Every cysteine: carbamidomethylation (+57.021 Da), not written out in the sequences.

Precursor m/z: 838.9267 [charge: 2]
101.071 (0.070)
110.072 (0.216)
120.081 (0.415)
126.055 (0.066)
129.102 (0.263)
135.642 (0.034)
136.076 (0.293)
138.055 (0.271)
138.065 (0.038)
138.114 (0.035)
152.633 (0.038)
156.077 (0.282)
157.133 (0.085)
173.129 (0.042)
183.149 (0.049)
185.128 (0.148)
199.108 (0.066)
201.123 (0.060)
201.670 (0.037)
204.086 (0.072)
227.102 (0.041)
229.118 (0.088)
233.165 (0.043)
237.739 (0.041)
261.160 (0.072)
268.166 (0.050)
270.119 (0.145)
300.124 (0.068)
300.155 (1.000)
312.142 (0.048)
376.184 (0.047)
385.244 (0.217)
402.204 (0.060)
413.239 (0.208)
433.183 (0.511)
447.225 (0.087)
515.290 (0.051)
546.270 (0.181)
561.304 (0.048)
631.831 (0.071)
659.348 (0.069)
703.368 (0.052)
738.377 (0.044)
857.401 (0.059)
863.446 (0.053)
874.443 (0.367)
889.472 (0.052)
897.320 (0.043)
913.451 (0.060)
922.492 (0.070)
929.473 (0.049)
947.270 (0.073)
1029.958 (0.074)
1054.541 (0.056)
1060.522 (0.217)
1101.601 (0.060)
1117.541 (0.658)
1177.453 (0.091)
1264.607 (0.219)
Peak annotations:
156.077 → y1+
270.119 → y2+
433.183 → y3+
546.270 → y4+
659.348 → y5+
874.443 → y7+
1060.522 → y8+
1117.541 → y9+
1264.607 → y10+
185.128 → b2+
300.155 → b3+
413.239 → b4+
138.065 → y1-H2O+
157.133 → a2+
385.244 → a4+
201.123 → internal DL-CO
229.118 → internal DL
233.165 → internal LF-CO
261.160 → internal LF
376.184 → internal DLF
447.225 → internal ADLF
101.071 → Imm-Q
110.072 → Imm-H
120.081 → Imm-F
136.076 → Imm-Y
Proposed peptide: LADLFGWSQLIYNH
Estimated probability: 0.99
Runners-up: n/a
Molecular formula: C80H113N19O21
Calculated monoisotopic mass: 1675.8358 Da
Error: +1.8 ppm
Matched intensity: 71%
Bond coverage: 11 of 13
Protein match: Alpha-adducin (ADD1, P35611)
Protein positions: 155-168
Species: Homo sapiens
Observed mass: 1675.839 Da
Order not shown by the fragments: L1-A2, S8-Q9

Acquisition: Origin (species): Homo sapiens. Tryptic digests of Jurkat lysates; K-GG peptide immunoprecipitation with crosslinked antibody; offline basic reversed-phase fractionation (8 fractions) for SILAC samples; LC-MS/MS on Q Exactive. Experimental condition: strain: Jurkat; extract: K-GG peptide immunoprecipitation; method: SILAC triple labelling (light/medium/heavy), basic reversed-phase fractionation; fraction: basic reversed-phase fraction 3. Fragmentation mode: HCD.